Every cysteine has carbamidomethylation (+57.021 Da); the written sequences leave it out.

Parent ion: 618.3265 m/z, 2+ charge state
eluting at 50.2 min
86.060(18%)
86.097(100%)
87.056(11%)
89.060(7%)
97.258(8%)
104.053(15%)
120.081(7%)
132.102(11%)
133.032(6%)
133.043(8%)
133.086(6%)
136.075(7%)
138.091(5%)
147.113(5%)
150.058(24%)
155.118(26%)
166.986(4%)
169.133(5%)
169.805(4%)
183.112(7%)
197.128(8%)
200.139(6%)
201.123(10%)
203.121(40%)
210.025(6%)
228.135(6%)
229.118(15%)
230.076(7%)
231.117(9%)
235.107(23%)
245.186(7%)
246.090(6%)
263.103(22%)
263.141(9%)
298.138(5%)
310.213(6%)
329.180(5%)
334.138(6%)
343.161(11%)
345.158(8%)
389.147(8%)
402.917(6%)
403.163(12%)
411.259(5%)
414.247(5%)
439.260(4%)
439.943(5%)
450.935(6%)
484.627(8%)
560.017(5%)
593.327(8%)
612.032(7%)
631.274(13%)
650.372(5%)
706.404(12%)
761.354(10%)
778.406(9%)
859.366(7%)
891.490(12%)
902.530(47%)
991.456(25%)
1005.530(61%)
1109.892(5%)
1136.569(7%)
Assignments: 132.102 = y_1 +L; 245.186 = y_2 +L; 778.406 = y_6; 891.490 = y_7 +L; 1005.530 = y_8 +N; 1136.569 = y_9 +M; 231.117 = b_2 +VM; 345.158 = b_3 +N; 991.456 = b_8; 203.121 = a_2; 343.161 = int(NLD); 86.097 = imm L/I; 87.056 = imm N; 104.053 = imm M; 120.081 = imm F
Call: VMNLDRFDLL
ID confidence: firm
Chemical formula: C55H90N14O16S
Theoretical neutral mass: 1234.6380 Da
Mass error: +0.4 ppm
Matched intensity: 42%
Order not fixed by the main ion series: D5-D8

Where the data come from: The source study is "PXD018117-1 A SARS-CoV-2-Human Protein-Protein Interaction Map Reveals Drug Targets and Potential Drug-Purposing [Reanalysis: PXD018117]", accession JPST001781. Protein digestion was performed with trypsin. The mass spectrometer was Q Exactive Plus.